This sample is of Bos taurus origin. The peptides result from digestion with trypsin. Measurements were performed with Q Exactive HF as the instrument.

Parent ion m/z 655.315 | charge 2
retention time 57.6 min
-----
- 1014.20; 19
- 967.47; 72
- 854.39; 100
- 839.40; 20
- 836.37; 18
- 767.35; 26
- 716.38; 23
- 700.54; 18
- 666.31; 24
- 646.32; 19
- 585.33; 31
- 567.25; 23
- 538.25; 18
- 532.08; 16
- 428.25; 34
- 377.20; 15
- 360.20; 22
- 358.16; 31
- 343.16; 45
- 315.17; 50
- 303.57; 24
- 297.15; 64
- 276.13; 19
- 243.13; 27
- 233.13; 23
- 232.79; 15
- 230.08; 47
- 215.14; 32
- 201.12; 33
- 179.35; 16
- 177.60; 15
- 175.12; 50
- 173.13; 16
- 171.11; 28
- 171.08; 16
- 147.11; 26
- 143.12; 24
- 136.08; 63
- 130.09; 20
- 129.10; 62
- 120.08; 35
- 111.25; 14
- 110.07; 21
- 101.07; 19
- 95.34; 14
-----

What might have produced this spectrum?
* GDGLLSTDEFQK	secure, 99%

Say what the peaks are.
854.39 -> y7, 967.47 -> y8, 129.10 -> y1-H2O, 315.17 -> a4, 230.08 -> b3, 343.16 -> b4, 120.08 -> imm F, 767.35 -> y6, 147.11 -> y1, 666.31 -> y5, 130.09 -> y1-NH3, 101.07 -> imm Q

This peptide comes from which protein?
Two pore channel protein 2 (TPCN2, A0AAA9RWF0), residues 451 to 462.